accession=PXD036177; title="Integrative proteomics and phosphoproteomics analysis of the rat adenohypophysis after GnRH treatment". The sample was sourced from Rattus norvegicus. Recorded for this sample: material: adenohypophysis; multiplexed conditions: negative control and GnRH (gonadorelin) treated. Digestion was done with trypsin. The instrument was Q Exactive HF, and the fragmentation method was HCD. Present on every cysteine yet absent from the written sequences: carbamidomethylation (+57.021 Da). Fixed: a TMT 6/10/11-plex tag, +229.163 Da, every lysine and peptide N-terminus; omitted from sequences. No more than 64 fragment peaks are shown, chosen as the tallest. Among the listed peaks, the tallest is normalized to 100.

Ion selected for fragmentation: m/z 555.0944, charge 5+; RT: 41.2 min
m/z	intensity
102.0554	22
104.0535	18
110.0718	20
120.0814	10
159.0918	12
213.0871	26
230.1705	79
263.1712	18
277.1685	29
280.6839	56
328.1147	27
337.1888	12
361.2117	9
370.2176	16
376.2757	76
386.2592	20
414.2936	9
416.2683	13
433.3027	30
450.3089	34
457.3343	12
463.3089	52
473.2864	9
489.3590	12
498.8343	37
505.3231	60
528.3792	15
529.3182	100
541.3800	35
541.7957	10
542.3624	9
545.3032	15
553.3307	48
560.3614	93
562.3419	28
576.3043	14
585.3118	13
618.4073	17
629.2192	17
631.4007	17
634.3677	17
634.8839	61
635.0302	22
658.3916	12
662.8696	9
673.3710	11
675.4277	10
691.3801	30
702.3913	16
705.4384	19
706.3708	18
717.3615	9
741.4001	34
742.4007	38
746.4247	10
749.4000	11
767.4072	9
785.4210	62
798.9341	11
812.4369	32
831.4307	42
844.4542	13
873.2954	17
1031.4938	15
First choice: IADPDAVKPDDWDEDAPSK - 99%
Mods: only the fixed ones
Chemical formula: C114[13C]12H194N25[15N]3O41
Calculated monoisotopic mass: 2770.4270 Da
Bonds covered: 10 of 18
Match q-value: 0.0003
Protein match: Calnexin (Canx, P35565)
Protein's organism: Rattus norvegicus
Precursor neutral mass: 2770.436 Da
Ion assignments:
imm E: 102.06
imm W: 159.09
whole tag: 230.17
y3++: 280.68
internal DPD: 328.11
y1: 376.28
b2: 414.29
y2: 463.31
b3: 529.32
y3: 560.36
internal PDDWD: 629.22
y4: 631.40
b8++: 634.88
b5: 741.40
y5: 746.42
b6: 812.44